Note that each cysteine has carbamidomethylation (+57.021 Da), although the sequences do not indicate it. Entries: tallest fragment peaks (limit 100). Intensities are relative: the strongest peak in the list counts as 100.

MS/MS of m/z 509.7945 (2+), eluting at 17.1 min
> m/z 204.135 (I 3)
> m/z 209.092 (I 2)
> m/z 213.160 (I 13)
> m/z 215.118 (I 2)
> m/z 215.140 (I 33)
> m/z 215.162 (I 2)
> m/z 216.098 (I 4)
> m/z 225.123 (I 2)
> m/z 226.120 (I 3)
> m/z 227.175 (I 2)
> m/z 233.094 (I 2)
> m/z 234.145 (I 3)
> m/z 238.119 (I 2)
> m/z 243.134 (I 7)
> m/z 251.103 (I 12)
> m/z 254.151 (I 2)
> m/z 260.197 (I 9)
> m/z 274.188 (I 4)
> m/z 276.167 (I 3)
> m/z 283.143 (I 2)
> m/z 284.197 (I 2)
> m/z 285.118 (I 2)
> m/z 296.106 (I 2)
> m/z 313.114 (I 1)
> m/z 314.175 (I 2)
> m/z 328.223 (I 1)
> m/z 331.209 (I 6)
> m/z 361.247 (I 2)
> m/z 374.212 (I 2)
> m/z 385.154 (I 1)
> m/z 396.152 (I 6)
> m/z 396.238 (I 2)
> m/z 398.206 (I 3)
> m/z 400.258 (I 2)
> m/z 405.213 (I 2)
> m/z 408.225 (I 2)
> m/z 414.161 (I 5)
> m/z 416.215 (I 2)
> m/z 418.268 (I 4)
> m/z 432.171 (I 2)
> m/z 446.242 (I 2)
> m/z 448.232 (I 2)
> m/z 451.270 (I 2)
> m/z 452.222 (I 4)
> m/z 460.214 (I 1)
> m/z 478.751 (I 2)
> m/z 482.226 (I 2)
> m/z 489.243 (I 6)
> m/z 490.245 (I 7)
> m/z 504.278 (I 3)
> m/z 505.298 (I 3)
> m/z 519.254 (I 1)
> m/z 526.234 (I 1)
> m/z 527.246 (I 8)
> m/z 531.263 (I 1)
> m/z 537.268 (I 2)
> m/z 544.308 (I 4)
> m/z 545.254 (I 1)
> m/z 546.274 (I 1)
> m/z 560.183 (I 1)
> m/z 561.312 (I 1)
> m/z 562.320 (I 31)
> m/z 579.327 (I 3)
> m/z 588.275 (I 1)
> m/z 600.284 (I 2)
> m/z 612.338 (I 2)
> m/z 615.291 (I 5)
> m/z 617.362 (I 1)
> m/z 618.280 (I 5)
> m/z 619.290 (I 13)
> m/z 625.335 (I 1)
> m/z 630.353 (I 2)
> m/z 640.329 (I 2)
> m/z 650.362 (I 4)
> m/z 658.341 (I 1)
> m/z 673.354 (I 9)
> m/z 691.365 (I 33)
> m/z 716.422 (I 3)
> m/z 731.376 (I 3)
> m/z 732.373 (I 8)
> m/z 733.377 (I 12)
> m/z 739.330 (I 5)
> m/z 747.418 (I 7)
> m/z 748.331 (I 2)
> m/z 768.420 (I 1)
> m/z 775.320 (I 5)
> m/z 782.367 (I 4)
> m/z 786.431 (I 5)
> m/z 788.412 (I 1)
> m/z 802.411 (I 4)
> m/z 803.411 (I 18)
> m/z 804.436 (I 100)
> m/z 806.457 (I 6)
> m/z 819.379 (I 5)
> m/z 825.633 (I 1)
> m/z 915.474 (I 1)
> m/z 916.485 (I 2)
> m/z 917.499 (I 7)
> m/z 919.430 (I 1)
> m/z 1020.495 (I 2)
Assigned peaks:
- 215.14: b2
- 225.12: int(IE-H2O)
- 227.18: int(II)
- 243.13: int(IE)
- 260.20: y2
- 328.22: b3
- 361.25: y3
- 400.26: y4-H2O
- 418.27: y4
- 505.30: y5
- 544.31: y6-H2O
- 562.32: y6
- 640.33: b7-H2O
- 658.34: b7
- 673.35: y7-H2O
- 691.37: y7
- 786.43: y8-H2O
Peptide call: TIIEGSGTLK
Posterior probability: 0.99
Modifications: none | Calculated monoisotopic mass: 1017.5706 Da | Share of listed intensity explained: 28% | Bonds covered: 7 of 9 | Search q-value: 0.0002 | Residues whose order the peaks leave open: T1-I2, L9-K10

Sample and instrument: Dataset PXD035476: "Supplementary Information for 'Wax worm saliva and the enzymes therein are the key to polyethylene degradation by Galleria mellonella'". The sample was obtained from Galleria mellonella. Sample details: material: saliva; time: larva; medium: beeswax. Protease: trypsin. Run on Q Exactive HF.